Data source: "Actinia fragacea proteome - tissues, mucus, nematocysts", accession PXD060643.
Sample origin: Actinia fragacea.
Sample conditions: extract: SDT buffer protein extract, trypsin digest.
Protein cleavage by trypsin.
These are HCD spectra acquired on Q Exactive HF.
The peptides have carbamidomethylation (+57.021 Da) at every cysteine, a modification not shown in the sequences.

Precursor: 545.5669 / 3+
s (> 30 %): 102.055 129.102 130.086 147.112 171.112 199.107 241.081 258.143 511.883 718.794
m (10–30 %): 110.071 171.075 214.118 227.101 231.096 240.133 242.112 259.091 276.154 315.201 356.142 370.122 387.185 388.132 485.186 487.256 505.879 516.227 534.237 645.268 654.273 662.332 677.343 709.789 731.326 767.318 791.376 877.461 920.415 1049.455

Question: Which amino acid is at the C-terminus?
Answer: K, lysine.

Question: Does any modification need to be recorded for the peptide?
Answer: None.

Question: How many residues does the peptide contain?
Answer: Residues: 13.

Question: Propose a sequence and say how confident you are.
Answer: TPEEEEEEKEEEK 0.99

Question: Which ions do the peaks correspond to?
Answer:
y1	147.112
y2	276.154
y4	534.237
y5	662.332
y6	791.376
y7	920.415
y8	1049.455
y10 2+	654.273
y11 2+	718.794
y12 2+	767.318
y12 3+	511.883
b2	199.107
y1-H2O	129.102
y1-NH3	130.086
y2-H2O	258.143
y3-H2O	387.185
y4-H2O	516.227
y10-H2O 2+	645.268
y11-H2O 2+	709.789
a2	171.112
int PE	227.101
int EE-CO	231.096
int EE-H2O	241.081
int EE	259.091
int PEE	356.142
int EEE-H2O	370.122
int EEE	388.132
int PEEE	485.186
E immonium	102.055